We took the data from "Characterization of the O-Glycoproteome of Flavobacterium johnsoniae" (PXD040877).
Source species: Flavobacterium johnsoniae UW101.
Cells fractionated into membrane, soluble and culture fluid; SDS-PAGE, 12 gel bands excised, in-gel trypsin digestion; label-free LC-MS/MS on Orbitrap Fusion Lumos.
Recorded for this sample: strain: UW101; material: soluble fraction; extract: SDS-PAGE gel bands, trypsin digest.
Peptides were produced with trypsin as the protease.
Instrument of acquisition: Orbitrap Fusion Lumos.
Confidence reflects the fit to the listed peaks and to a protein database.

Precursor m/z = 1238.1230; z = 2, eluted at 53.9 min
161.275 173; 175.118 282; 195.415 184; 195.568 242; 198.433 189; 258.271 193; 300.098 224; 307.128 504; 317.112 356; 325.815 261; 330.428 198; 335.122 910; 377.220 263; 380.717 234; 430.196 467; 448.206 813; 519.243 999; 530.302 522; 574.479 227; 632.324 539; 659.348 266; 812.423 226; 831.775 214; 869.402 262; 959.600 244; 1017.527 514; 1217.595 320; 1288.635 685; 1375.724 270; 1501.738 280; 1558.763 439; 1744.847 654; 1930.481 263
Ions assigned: {"y1": 175.118, "a2": 307.128, "b2-H2O": 317.112, "b2": 335.122, "b3-H2O": 430.196, "b3": 448.206, "b4": 519.243, "y5": 530.302, "b5": 632.324, "y6": 659.348, "y10": 1017.527, "y12": 1217.595, "y13": 1288.635, "y15": 1501.738, "y16": 1558.763, "y17": 1744.847}
Candidates:
1) (ac)-EYIALVWGNVAAESGTIEGNLAR (85%)
2) something else (15%)
Modifications: acetylation on the N-terminus
Elemental formula: C110H171N29O36
Calculated mass: 2474.2442 Da
Error: -5.1 ppm
Cleavages seen: 13 of 22
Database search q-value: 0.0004
Source protein: Pseudouridine synthase (Fjoh_2620, A5FGL6)
Position in protein: 184-206
Taxon: Flavobacterium johnsoniae
Neutral mass: 2474.231 Da
Stretches of unproven order: E1-Y2, N9-V10, A12-E13, S14-I17, G19-A22